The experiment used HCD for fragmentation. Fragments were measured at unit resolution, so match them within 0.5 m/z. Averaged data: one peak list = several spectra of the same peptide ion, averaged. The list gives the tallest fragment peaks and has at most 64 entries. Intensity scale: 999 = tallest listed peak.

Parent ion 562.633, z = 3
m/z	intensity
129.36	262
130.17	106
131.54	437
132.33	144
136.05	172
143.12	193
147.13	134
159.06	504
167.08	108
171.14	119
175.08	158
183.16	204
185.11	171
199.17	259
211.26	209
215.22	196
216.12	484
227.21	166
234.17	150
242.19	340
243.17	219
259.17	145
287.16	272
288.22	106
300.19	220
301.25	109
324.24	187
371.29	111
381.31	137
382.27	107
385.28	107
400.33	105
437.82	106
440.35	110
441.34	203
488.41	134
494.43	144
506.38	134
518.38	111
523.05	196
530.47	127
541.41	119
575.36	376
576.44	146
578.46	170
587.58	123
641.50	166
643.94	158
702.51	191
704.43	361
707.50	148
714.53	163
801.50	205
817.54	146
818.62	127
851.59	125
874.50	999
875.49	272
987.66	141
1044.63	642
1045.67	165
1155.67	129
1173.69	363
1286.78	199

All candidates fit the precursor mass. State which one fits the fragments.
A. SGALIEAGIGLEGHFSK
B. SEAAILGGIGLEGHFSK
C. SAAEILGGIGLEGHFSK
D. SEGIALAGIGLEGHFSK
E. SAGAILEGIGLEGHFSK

SAGAILEGIGLEGHFSK, labeled E. Matched b and y ions by option: 16 for A, 15 for B, 16 for C, 15 for D and 23 for E.

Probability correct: 99%
Fragment ions: y1 at 147.13 | b2 at 159.06 | b3 at 216.12 | y2 at 234.17 | a4 at 259.17 | b4 at 287.16 | y3 at 381.31 | b5 at 400.33 | y8^2 at 437.82 | y9^2 at 494.43 | y4 at 518.38 | y10^2 at 523.05 | y5 at 575.36 | y5 isotope at 576.44 | y11-H2O^2 at 578.46 | y11^2 at 587.58 | y12^2 at 643.94 | y6 at 704.43 | y7 at 817.54 | y8 at 874.50 | y8 isotope at 875.49 | y9 at 987.66 | y10 at 1044.63 | y10 isotope at 1045.67 | y11-H2O at 1155.67 | y11 at 1173.69 | y12 at 1286.78